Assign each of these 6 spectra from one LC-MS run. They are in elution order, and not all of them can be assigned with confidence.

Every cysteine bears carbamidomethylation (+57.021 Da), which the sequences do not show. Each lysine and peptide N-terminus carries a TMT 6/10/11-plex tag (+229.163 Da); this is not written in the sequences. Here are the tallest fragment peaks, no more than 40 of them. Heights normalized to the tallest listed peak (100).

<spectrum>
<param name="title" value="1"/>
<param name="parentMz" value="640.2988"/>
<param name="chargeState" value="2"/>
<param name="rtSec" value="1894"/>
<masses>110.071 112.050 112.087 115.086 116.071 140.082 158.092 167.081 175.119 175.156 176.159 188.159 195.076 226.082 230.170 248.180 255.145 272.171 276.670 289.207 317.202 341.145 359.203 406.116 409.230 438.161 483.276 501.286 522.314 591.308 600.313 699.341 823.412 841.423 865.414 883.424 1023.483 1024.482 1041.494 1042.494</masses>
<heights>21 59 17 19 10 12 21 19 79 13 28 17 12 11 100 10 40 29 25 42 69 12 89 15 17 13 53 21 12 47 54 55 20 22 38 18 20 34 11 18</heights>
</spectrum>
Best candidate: SPS[+79.9663]PQDSPR
Confidence: 98%
Intensity explained: 58% | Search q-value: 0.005 | Observed mass: 1278.583 Da | Cleavage: one end was not made by the enzyme | Order not fixed by the main ion series: P2-S3, P4-D6
Fragment annotation:
whole tag 230.170
y3 359.203
y1 175.119
b1 317.202
y6 699.341
b3-H3PO4 483.276
parent-H3PO4++ 591.308
a1 289.207
y2-NH3 255.145
y8-H3PO4 865.414
y2 272.171
y1-NH3 158.092
b6-H3PO4 823.412
imm(R-NH3) 112.087
internal-PQD 341.145

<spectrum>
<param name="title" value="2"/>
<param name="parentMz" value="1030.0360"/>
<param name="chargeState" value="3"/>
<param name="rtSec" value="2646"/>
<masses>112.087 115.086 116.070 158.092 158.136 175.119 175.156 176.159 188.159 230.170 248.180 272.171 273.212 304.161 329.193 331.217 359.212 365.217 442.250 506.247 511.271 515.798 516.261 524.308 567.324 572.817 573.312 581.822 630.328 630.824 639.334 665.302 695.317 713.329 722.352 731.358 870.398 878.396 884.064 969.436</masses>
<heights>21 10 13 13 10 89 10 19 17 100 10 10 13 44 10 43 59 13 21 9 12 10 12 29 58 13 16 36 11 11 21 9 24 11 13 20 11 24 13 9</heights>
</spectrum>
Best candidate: EM[+15.9949]S[+79.9663]S[+79.9663]DS[+79.9663]EYDS[+79.9663]DDDRTKEER
Confidence: 55%
Competing matches: EM[+15.9949]S[+79.9663]S[+79.9663]DSEY[+79.9663]DS[+79.9663]DDDRTKEER (prob. 10%); EM[+15.9949]S[+79.9663]SDS[+79.9663]EY[+79.9663]DS[+79.9663]DDDRTKEER (prob. 10%); EM[+15.9949]SS[+79.9663]DS[+79.9663]EY[+79.9663]DS[+79.9663]DDDRTKEER (prob. 5%)
Observed mass: 3087.086 Da
Fragment annotation (best match):
whole tag 230.170
y1 175.119
b1 359.212
y2 304.161
a1 331.217
y7++ 581.822
y6++ 524.308
b2-CH4SO 442.250
imm(R-NH3) 112.087
y8++ 639.334
y10-H3PO4++ 731.358
y7-NH3++ 573.312
y7-H2O++ 572.817
y1-NH3 158.092
y8-NH3++ 630.824
y12-H3PO4++ 870.398
y8-H2O++ 630.328
y6-NH3++ 515.798
b2 506.247

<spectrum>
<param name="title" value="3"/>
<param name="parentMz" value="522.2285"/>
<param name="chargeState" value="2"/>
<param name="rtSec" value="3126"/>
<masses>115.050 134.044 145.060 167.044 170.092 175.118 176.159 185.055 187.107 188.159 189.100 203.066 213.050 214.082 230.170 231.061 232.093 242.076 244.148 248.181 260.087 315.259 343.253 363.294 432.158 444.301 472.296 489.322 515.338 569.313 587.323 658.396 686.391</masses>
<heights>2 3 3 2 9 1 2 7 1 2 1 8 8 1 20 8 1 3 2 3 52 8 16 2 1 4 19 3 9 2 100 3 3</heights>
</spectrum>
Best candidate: IEDVGS[+79.9663]D
Confidence: 99%
Intensity explained: 77% | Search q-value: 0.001 | Observed mass: 1042.442 Da | Cleavage: one end was not made by the enzyme | Order not fixed by the main ion series: G5-S6
Fragment annotation:
b3 587.323
y3-H3PO4 260.087
whole tag 230.170
b2 472.296
b1 343.253
a1 315.259
y2-H3PO4 203.066
a2 444.301
a4 658.396
b4 686.391
y1 134.044
b3-H2O 569.313

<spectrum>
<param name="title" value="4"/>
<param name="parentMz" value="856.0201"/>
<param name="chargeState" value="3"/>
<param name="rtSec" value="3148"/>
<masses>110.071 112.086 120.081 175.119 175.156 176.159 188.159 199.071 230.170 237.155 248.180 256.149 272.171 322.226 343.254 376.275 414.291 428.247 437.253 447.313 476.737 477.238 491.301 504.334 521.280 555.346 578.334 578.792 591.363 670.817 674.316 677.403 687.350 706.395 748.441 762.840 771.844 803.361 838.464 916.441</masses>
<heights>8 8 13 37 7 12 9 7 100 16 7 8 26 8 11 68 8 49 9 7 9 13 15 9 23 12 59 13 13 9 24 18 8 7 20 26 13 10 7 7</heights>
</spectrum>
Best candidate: unassigned
Observed mass: 2565.038 Da

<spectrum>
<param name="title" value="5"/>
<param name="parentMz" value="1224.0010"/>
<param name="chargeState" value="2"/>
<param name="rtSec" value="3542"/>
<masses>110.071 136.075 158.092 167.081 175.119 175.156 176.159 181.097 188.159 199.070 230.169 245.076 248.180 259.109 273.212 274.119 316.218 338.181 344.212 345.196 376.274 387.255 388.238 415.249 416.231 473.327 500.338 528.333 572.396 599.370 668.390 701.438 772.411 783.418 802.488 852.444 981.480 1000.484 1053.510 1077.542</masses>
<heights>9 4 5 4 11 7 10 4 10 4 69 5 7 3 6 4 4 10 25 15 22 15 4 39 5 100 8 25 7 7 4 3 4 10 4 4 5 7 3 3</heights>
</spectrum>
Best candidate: NAIAS[+79.9663]DS[+79.9663]EADS[+79.9663]DTEVPK
Confidence: 90%
Intensity explained: 69% | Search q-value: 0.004 | Observed mass: 2445.987 Da | Order not fixed by the main ion series: S5-D12
Fragment annotation:
y2 473.327
whole tag 230.169
b2 415.249
b1 344.212
b3 528.333
y1 376.274
a2 387.255
b6-H3PO4 783.418
a3 500.338
y3 572.396
b4 599.370
a1 316.218
y5 802.488
b5-H3PO4 668.390
y4 701.438

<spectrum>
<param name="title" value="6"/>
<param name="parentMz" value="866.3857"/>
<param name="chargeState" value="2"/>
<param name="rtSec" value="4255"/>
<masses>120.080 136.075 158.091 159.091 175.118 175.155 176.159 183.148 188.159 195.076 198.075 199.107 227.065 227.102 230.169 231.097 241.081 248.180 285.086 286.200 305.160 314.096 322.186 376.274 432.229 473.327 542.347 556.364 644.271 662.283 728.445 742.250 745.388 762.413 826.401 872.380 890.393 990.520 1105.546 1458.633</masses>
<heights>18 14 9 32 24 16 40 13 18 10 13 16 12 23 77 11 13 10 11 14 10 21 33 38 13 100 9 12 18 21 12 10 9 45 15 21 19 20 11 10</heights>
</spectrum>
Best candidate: S[+79.9663]DDDVEPITEFR
Confidence: 85%
Intensity explained: 37% | Observed mass: 1730.757 Da | Cleavage: one end was not made by the enzyme | Order not fixed by the main ion series: S1-D3, V5-E6, P7-E10
Fragment annotation:
whole tag 230.169
y6 762.413
y2 322.186
y1 175.118
b6-H3PO4 872.380
y8 990.520
imm(F) 120.080
b4-H3PO4 644.271
y9 1105.546
y2-NH3 305.160
b4 742.250
y6-NH3 745.388
y1-NH3 158.091

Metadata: Sampled organism(s): Homo sapiens. Protease: trypsin. Instrument: Q Exactive.